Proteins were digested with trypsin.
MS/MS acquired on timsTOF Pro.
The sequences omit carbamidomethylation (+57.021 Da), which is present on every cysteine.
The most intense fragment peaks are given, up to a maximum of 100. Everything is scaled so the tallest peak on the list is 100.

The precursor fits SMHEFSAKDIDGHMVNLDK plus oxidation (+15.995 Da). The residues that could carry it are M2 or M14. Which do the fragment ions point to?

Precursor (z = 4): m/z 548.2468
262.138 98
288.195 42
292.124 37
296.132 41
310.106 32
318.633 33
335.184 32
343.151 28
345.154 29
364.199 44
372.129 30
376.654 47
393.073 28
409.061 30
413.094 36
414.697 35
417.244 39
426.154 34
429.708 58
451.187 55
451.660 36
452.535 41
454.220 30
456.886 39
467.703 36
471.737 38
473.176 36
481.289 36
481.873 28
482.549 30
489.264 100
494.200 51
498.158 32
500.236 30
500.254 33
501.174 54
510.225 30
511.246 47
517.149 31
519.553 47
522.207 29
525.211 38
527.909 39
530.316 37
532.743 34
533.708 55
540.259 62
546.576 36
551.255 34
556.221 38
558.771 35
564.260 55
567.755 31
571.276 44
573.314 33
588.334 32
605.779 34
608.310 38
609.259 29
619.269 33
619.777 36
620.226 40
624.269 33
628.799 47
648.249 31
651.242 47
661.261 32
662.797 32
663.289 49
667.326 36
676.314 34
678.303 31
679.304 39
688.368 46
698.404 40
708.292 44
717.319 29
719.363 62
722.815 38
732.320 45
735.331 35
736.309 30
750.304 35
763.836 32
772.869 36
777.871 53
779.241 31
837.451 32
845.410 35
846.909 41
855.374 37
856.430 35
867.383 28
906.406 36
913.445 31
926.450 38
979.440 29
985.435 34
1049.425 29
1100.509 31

Take b4 at 501.174, y11++ at 628.799 and y6 at 719.363: this evidence fits M2 and not M14. The modification is on M2: SM[+15.9949]HEFSAKDIDGHMVNLDK.

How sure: 0.99
Fragment ions: y2 at 262.138 | y4 at 489.264 | y5 at 588.334 | y6 at 719.363 | y7 at 856.430 | y8 at 913.445 | y10++ at 571.276 | y11++ at 628.799 | y15++ at 845.410 | b3 at 372.129 | b4 at 501.174 | b5 at 648.249 | b8++ at 467.703 | b9 at 1049.425 | b9++ at 525.211 | b13++ at 736.309 | y11-H2O++ at 619.777 | b9-CH4SO at 985.435 | a4 at 473.176